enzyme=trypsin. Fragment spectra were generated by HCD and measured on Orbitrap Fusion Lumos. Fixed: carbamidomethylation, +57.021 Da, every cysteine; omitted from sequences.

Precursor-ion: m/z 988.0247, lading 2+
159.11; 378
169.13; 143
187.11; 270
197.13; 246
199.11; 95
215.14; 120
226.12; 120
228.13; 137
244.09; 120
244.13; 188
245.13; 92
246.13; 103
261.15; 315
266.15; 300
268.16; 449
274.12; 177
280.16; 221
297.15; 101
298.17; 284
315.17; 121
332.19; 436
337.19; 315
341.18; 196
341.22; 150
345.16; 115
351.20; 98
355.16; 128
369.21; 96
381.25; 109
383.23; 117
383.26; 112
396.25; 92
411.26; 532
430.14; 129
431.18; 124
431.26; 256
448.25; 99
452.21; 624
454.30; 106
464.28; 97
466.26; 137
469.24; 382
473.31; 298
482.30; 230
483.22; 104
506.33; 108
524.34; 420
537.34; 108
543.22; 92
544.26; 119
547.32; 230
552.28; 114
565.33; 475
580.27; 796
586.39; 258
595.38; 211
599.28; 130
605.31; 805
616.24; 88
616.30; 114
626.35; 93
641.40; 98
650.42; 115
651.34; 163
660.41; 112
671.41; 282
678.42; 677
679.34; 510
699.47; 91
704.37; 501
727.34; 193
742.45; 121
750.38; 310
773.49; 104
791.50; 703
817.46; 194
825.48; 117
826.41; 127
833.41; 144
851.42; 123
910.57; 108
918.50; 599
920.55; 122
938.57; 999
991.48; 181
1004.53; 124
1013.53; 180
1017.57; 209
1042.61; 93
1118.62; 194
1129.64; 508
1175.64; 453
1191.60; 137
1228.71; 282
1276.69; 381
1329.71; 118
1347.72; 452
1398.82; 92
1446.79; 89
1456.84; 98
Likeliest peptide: SVMDSGGLVSDDLIINLVK, highly likely
Modifications: none | Elemental formula: C85H147N21O30S | Share of listed intensity explained: 10% | Cleavages seen: 8 of 18 | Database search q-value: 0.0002 | Observed mass: 1974.035 Da | Residues whose order the peaks leave open: S1-V2, M3-G6, G7-L8, D11-L13, N16-K19
Matched peaks:
159.11: a2
187.11: b2
473.31: y4
586.39: y5
616.24: b7-H2O
699.47: y6
1042.61: y9
1129.64: y10
1228.71: y11
1398.82: y13